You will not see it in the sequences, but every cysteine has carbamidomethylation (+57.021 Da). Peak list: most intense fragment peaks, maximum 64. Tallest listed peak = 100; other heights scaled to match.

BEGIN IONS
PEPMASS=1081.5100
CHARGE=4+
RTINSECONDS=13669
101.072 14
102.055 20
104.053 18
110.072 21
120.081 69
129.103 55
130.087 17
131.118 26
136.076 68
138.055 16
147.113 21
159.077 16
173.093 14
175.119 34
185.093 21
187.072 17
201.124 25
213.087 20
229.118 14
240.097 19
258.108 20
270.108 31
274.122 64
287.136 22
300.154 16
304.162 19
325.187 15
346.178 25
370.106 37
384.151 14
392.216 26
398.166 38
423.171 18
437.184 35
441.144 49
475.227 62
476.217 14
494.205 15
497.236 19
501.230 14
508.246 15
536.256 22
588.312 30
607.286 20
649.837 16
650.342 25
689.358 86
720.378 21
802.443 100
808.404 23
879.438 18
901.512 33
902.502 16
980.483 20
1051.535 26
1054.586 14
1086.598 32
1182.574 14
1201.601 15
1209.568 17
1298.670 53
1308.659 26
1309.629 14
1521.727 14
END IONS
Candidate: LCYVALDFEQ[Deamidated]EMATAASSSSLEKSYELPDGQVITIGNER, probability 55%; alternatively LCYVALDFEQEMATAASSSSLEKSYELPDGQVITIGNER as its M+1 isotope, probability 35%
Measured neutral mass: 4322.011 Da
Fragment ions (top candidate): y7 802.443; y6 689.358; Imm-F 120.081; Imm-Y 136.076; b2 274.122; y4 475.227; y12 1298.670; int(PDGQ) 398.166; b3 437.184; y1 175.119; y8 901.512; y10 1086.598; int(PDG) 270.108; y5 588.312; y12++ M+1 650.342; int(SL) 201.124; y2-NH3 287.136; b4 536.256; int(PD-CO) 185.093; b6 720.378; Imm-E 102.055; int(PD) 213.087; b5 607.286; y2 304.162; int(PDGQV) 497.236; Imm-M 104.053; int(CYV) 423.171; int(ALD) 300.154; y12++ 649.837; int(AS) 159.077; int(CYVA) 494.205; Imm-Q 101.072; int(AT) 173.093; int(LD) 229.118

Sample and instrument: The analysed material came from Homo sapiens. Proteins were cut into peptides with trypsin. The spectra were recorded with HCD fragmentation.